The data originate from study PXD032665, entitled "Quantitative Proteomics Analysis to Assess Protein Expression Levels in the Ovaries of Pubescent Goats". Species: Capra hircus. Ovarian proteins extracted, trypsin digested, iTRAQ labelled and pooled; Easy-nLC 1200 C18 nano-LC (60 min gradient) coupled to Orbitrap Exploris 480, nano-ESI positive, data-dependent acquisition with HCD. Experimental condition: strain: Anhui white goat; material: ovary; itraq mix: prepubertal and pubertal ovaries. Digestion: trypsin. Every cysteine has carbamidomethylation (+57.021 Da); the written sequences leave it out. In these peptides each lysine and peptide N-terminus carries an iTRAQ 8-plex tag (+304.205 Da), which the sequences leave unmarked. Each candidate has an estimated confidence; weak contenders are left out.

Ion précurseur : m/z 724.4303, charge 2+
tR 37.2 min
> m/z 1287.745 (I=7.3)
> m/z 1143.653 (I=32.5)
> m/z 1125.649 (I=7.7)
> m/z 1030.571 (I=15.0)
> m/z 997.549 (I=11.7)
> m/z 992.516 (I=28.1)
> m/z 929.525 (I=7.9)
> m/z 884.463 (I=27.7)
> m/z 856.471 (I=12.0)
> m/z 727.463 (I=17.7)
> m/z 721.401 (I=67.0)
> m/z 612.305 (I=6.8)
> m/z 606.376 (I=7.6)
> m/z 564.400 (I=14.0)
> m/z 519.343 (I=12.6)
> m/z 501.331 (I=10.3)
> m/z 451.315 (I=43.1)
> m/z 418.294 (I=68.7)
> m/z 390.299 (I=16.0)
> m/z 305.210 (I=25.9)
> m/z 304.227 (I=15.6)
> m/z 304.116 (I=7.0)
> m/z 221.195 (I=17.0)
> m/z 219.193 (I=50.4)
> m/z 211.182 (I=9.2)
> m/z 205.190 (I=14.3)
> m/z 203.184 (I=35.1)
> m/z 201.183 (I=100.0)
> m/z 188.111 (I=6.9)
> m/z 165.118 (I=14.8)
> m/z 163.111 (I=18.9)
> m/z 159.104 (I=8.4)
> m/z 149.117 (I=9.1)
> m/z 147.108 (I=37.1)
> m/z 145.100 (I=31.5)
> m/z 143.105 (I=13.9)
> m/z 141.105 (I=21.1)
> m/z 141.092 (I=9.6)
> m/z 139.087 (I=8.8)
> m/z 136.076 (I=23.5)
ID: LTSDYLK (very high)
Modifications: only the fixed ones
Chemical formula: C52[13C]14H110N14[15N]2O19
Mass error: -5.7 ppm
Bond coverage: 6 of 6
Order not fixed by the main ion series: none
Peaks accounted for:
* 418.294 = b1
* 721.401 = b4
* 451.315 = y1
* 884.463 = b5
* 305.210 = intact tag
* 136.076 = imm(Y)
* 727.463 = y3
* 390.299 = a1
* 1030.571 = y6
* 564.400 = y2
* 519.343 = b2
* 856.471 = a5
* 997.549 = b6
* 501.331 = b2-H2O
* 929.525 = y5
* 606.376 = b3